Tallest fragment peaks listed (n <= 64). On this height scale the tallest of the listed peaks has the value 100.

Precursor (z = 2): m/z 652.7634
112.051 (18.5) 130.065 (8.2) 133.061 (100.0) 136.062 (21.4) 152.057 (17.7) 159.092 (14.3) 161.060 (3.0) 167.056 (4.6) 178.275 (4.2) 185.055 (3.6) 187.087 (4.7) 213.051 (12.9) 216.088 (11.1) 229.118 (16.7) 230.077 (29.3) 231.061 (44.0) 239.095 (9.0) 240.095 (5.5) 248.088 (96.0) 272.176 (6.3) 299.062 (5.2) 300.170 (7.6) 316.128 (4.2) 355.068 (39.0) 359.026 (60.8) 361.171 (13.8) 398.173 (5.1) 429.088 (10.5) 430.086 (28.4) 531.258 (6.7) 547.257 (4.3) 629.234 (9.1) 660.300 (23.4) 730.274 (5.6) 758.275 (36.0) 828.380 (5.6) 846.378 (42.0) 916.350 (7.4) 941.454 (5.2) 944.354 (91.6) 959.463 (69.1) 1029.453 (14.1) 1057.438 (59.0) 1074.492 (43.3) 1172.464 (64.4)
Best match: KGS(ph)FEEWLDN [high]
PTMs: phosphorylation on S3
Elemental formula: C55H78N13O22P
Calculated monoisotopic mass: 1303.5122 Da
Precursor error: +0.0 ppm
Share of listed intensity explained: 71%
Backbone bonds with an ion: 5 of 9
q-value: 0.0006
Protein's organism: Exaiptasia diaphana
Residues the ladder does not order: K1-E5
Peak identities: 133.061 [y1]; 159.092 [W immonium]; 229.118 [internal LD]; 230.077 [y2-H2O]; 231.061 [y2-NH3]; 248.088 [y2]; 272.176 [internal WL-CO]; 300.170 [internal WL]; 316.128 [internal EW]; 361.171 [y3]; 531.258 [b5-H3PO4]; 547.257 [y4]; 629.234 [b5]; 660.300 [b6-H3PO4]; 758.275 [b6]; 846.378 [b7-H3PO4]; 944.354 [b7]; 959.463 [b8-H3PO4]; 1057.438 [b8]; 1074.492 [b9-H3PO4]; 1172.464 [b9]

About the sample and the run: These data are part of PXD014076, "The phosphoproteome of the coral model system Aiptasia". This sample is of Exaiptasia diaphana origin. The sample: material: whole anemones; extract: TiO2 phosphopeptide enrichment after high pH fractionation. The protease used was trypsin. The peak lists were processed by MaxQuant, which moves fragments of known charge to their 1+ m/z.